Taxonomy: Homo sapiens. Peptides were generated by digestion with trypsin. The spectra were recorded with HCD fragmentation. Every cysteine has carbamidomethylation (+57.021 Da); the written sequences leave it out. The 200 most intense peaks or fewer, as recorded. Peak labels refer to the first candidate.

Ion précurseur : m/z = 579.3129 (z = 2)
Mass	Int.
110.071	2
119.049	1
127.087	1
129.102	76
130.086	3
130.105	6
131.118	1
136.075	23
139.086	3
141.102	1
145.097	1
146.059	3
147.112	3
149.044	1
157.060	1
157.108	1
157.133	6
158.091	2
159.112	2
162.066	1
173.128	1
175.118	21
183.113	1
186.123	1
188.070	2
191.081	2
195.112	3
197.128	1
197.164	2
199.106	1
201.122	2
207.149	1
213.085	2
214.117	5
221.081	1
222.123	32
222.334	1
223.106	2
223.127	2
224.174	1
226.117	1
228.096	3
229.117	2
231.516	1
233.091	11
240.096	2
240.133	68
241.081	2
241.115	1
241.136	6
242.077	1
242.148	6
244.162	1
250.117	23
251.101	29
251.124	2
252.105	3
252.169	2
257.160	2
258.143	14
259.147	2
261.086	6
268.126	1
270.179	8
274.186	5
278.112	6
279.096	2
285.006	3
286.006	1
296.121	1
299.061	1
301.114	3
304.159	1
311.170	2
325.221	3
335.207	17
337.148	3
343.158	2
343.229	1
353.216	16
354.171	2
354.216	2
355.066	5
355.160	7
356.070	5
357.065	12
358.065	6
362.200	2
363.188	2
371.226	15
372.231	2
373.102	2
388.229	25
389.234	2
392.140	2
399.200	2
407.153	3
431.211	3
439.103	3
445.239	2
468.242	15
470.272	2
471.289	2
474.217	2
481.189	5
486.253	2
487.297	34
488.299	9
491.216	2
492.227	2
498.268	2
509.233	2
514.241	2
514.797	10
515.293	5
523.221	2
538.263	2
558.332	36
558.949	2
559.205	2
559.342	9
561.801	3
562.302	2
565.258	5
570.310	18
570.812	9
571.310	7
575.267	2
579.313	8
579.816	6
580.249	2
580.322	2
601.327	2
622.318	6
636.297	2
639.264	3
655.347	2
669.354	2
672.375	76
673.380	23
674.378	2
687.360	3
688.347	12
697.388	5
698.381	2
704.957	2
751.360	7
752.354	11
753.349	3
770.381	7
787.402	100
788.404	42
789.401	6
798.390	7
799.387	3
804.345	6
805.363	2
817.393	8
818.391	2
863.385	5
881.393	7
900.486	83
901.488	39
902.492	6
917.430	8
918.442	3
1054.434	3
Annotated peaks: 157.108 y(1)-H2O+, 158.091 y(1)-NH3+, 175.118 y(1)+, 186.123 internal-VN-CO, 201.122 internal-ID-CO, 214.117 internal-VN, 229.117 internal-ID, 240.133 b(2)-H2O+, 241.115 b(2)-NH3+, 241.136 b(2)-H2O+ 13C, 257.160 y(2)-NH3+, 258.143 b(2)+, 259.147 b(2)+ 13C, 274.186 y(2)+, 301.114 internal-DNA, 343.158 internal-IDN, 343.229 a(3)+, 353.216 b(3)-H2O+, 354.216 b(3)-H2O+ 13C, 371.226 b(3)+, 372.231 b(3)+ 13C, 388.229 y(3)+, 389.234 y(3)+ 13C, 468.242 b(4)-H2O+, 470.272 y(4)-NH3+, 486.253 b(4)+, 487.297 y(4)+, 488.299 y(4)+ 13C, 514.797 y(9)++, 515.293 y(9)++ 13C, 558.332 y(5)+, 570.310 prec-H2O++, 570.812 prec-H2O++ 13C, 571.310 prec-H2O++ 13C2, 579.313 prec++, 579.816 prec++ 13C, 580.322 prec++ 13C2, 655.347 y(6)-NH3+, 672.375 y(6)+, 673.380 y(6)+ 13C, 674.378 y(6)+ 13C2, 770.381 y(7)-NH3+, 787.402 y(7)+, 788.404 y(7)+ 13C, 789.401 y(7)+ 13C2, 900.486 y(8)+, 901.488 y(8)+ 13C, 902.492 y(8)+ 13C2
First choice: EKIDNAVNVR (prob. 99%)
Modifications: none
From protein: Threonine--tRNA ligase 2, cytoplasmic (TARS3, A2RTX5)
Position in protein: 759-768
Species: Homo sapiens
Neutral mass: 1156.611 Da
Looks chimeric with: NYELM[Oxidation]ESEK (2+), giving 147.112 y(1)+, 278.112 b(2)+, 363.188 y(3)+, 407.153 b(3)+, 492.227 y(4)+, 639.264 y(5)+, 881.393 y(7)+